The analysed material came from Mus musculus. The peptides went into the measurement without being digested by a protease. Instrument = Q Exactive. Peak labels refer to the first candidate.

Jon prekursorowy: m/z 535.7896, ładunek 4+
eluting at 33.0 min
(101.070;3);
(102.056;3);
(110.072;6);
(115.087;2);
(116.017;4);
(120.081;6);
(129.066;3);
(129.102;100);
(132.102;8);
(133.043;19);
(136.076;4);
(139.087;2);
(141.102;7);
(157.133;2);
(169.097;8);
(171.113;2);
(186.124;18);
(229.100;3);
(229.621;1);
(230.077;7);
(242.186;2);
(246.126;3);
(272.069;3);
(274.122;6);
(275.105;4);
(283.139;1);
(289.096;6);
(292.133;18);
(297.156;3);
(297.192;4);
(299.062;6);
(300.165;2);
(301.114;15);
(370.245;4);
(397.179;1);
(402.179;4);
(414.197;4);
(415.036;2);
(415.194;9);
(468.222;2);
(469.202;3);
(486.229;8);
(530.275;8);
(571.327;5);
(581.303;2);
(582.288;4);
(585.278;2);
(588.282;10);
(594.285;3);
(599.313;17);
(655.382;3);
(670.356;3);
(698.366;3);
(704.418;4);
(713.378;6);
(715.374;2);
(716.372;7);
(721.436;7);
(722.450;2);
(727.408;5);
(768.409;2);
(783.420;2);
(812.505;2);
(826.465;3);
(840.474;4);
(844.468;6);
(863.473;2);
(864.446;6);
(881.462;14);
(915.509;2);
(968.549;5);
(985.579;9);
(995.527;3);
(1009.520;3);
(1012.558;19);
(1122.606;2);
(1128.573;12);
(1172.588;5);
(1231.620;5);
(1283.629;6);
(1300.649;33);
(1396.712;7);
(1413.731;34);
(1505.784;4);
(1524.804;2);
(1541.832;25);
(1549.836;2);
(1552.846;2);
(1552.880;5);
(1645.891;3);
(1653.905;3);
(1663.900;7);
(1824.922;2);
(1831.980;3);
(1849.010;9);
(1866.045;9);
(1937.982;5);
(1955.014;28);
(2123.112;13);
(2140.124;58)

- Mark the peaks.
  y1 +L (132.102), y2 +C[Carbamidomethyl] (292.133), y5 +PAQ (588.282), y6 +K (716.372), y7 +K (844.468), y8 +A (915.509), y9 +P (1012.558), y10 +C[Carbamidomethyl] (1172.588), y12 +GA (1300.649), y13 +I (1413.731), y14 +K (1541.832), y16(2+) +AI (863.473), y18 +ND (1955.014), b2 +GK (186.124), b3 +N (300.165), b4 +D (415.194), b5 +A (486.229), b6 +I (599.313), b7 +K (727.408), b10 +IGA (968.549), b11 +C[Carbamidomethyl] (1128.573), b15 (1552.846), b18 +PAQ (1849.010), b19(3+) +C[Carbamidomethyl] (670.356), y2-H2O (274.122), y3-H2O (402.179), y9-NH3 (995.527), y12-NH3 (1283.629), y13-NH3 (1396.712), y14-NH3 (1524.804), y18-NH3 (1937.982), b2-NH3 (169.097), b3-NH3 (283.139), b4-H2O (397.179), b5-H2O (468.222), b5-NH3 (469.202), b6-H2O (581.303), b6-NH3 (582.288), b15-NH3(2+) (768.409), b18-NH3 (1831.980), parent (2140.124), internal-GA (129.066), internal-IG (171.113), internal-ND (230.077), internal-IK (242.186), internal-QC[Carbamidomethyl] (289.096), internal-PAQ (297.156), internal-PAK (297.192), internal-NDA (301.114), internal-KIGA (370.245), internal-NDAI (414.197), imm Q (101.070), imm C(cam) (133.043)

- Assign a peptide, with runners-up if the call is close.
  GKNDAIKIGAC[Carbamidomethyl]PAKKPAQC[Carbamidomethyl]L
Posterior probability: 0.98
Next best: none

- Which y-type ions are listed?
  y1, y2, y5, y6, y7, y8, y9, y10, y12, y13, y14, y16 and y18.

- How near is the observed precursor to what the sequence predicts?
  Referenced to the computed m/z of 535.7896, the error is 0.0 ppm.

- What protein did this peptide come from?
  Antileukoproteinase (Slpi, P97430), residues 26 to 45.